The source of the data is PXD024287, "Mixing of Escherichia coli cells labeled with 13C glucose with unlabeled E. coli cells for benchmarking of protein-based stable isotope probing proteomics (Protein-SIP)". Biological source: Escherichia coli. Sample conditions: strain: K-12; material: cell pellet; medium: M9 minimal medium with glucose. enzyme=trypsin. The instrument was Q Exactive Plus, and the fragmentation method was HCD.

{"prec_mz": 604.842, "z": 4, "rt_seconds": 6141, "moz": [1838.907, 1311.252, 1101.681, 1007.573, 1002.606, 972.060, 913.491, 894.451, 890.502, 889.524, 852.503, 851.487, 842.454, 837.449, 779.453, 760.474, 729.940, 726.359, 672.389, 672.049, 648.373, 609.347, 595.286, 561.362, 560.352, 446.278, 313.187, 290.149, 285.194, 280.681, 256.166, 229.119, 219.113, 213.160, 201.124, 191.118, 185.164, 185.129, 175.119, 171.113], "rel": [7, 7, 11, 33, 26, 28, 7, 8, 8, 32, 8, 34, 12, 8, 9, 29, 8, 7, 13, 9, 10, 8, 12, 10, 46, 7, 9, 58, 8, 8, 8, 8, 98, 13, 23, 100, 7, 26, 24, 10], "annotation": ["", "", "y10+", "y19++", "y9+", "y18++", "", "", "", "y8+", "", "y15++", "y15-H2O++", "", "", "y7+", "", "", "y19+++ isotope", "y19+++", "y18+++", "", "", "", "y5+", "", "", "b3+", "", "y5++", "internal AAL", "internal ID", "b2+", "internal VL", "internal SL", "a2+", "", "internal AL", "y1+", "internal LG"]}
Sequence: FAALAGAIDEEKVVLESLGSIKR (confidence 0.99)
PTMs: none
Formula: C108H182N28O34
Intensity explained: 83%
Backbone bonds with an ion: 11 of 22
From protein: Delta-aminolevulinic acid dehydratase (hemB, P0ACB2)
Residues: 281-303
Neutral mass: 2415.339 Da
Order not fixed by the main ion series: F1-A2, G6-I8, D9-V13, S17-L18, G19-K22